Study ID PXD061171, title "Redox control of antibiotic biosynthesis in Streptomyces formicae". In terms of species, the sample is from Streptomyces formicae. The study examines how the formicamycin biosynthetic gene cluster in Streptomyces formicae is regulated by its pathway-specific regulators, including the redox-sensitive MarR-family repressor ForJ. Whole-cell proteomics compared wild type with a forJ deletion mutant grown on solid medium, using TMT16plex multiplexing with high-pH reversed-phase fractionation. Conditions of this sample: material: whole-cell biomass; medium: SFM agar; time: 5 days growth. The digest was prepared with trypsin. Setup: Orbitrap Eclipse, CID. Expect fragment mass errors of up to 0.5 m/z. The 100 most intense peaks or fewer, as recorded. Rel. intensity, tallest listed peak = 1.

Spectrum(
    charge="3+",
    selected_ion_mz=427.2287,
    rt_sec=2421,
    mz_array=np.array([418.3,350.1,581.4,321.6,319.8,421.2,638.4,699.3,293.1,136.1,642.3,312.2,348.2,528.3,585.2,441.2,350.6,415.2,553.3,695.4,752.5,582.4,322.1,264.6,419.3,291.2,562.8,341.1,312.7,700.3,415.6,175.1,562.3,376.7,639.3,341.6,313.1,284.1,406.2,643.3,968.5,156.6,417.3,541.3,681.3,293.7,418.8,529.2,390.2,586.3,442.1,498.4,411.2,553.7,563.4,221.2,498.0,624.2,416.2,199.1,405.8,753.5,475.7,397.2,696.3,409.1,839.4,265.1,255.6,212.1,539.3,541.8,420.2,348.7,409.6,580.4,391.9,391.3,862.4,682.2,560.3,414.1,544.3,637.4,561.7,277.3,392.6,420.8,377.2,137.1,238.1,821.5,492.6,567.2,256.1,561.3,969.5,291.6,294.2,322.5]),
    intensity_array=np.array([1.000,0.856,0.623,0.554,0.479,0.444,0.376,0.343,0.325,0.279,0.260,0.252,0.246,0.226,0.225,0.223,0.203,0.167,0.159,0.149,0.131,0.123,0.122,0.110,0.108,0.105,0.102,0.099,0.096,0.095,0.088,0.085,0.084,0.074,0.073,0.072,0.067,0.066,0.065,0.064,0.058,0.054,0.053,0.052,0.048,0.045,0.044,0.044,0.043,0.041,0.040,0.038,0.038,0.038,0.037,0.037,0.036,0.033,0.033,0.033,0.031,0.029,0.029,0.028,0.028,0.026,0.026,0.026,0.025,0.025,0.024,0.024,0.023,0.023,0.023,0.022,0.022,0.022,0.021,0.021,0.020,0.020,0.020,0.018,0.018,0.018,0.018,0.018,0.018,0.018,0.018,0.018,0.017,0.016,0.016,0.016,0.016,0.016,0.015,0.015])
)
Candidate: [TMTpro]-LYGGGSEHR
Match probability: 99%
Next best: -
Chemical formula: C49[13C]7H87N15[15N]2O17; Bond coverage: 8 of 8; Precursor neutral mass: 1278.664 Da; Residues the ladder does not order: none
Assignments: 418.3 = b1 | 350.1 = y7^2 | 581.4 = b2 | 321.6 = y6^2 | 319.8 = b3^2 | 421.2 = parent-H2O^3 | 638.4 = b3 | 699.3 = y7 | 293.1 = y5^2 | 136.1 = immonium Y | 642.3 = y6 | 312.2 = y2 | 348.2 = b4^2 | 528.3 = y4 | 585.2 = y5 | 441.2 = y3 | 553.3 = b8^2 or a2 | 695.4 = b4 | 752.5 = b5 | 582.4 = b2 isotope | 264.6 = y4^2 | 291.2 = b2^2 | 312.7 = y6-H2O^2 | 700.3 = y7 isotope | 175.1 = y1 | 376.7 = b5^2 | 639.3 = b3 isotope | 643.3 = y6 isotope | 968.5 = b7 | 529.2 = y4 isotope | 586.3 = y5 isotope | 442.1 = y3 isotope | 753.5 = b5 isotope | 696.3 = b4 isotope | 839.4 = b6 | 862.4 = y8 | 969.5 = b7 isotope